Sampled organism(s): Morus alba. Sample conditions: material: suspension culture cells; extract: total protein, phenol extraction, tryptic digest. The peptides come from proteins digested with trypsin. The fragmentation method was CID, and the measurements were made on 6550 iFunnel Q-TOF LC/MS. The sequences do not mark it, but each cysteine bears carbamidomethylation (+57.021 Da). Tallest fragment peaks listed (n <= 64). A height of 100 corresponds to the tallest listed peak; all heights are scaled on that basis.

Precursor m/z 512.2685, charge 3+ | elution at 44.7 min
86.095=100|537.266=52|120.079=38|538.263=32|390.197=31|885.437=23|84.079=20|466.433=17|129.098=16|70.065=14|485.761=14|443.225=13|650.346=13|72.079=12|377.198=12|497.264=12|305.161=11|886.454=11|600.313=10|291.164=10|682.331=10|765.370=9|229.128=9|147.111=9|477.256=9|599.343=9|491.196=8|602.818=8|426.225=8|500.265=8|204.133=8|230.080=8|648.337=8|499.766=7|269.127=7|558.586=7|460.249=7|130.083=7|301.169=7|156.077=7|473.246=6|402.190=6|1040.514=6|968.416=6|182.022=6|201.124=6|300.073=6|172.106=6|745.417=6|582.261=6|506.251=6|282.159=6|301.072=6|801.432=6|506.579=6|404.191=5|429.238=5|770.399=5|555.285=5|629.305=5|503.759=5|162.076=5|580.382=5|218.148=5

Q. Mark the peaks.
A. 147.111 (y(1)), 204.133 (y(2)), 390.197 (y(4)), 537.266 (y(5)), 650.346 (y(6)), 765.370 (y(7)), 599.343 (b(5)), 770.399 (b(7)), 885.437 (b(8)), 443.225 (b(8)²⁺), 499.766 (b(9)²⁺), 130.083 (y(1)-NH3), 377.198 (b(7)-NH3²⁺), 600.313 (b(11)-NH3²⁺), 506.251 (precursor-H2O³⁺), 506.579 (precursor-NH3³⁺), 201.124 (int. IS), 84.079 (imm(K-NH3)), 86.095 (imm(L/I)), 120.079 (imm(F)), 500.265 (b(9)²⁺ 13C)

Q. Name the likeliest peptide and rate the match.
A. LREISGNDIFADGK (very high)

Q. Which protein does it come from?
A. DUF4057 domain-containing protein (L484_021568, W9S3B2, Morus notabilis), residues 260 to 273.

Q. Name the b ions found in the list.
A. b5, b7, b8 and b9.